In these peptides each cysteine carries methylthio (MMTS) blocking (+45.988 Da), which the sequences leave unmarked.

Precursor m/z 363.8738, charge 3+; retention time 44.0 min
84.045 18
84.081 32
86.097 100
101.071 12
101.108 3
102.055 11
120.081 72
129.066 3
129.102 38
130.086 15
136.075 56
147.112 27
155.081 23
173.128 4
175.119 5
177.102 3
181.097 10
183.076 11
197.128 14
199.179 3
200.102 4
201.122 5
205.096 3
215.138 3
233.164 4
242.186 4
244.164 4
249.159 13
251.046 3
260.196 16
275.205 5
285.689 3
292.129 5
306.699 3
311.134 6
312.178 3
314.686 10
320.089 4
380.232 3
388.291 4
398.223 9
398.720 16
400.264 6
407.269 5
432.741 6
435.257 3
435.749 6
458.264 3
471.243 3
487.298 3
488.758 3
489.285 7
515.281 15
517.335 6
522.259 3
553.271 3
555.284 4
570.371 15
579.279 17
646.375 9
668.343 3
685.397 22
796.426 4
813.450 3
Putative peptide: LYQN(+0.98)GIRPK - 99%
PTMs: deamidation on N4 | Elemental formula: C49H80N14O14 | Monoisotopic mass: 1088.5978 Da | Cleavages seen: 7 of 8 | Protein: Ran GTPase-activating protein 1 (RNA1, P11745) | Residues: 209-217 | Residues whose order the peaks leave open: G5-I6
Identified fragments:
Imm-Q-NH3: 84.045
Imm-K-NH3: 84.081
Imm-L/I: 86.097
Imm-Q: 101.071
Imm-K: 101.108
y1-H2O: 129.102
y1-NH3: 130.086
Imm-Y: 136.075
y1: 147.112
y2: 244.164
a2: 249.159
y5++: 285.689
y7-NH3++: 398.720
y3: 400.264
y8++: 488.758
y5: 570.371
y6: 685.397
y7-NH3: 796.426
y7: 813.450

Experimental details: Origin (species): Saccharomyces cerevisiae. The sample: material: whole cell lysate, affinity pulldown eluate; medium: YPD; time: mid-exponential phase. Proteins were proteolysed with trypsin. Note that the instrument was Q Exactive.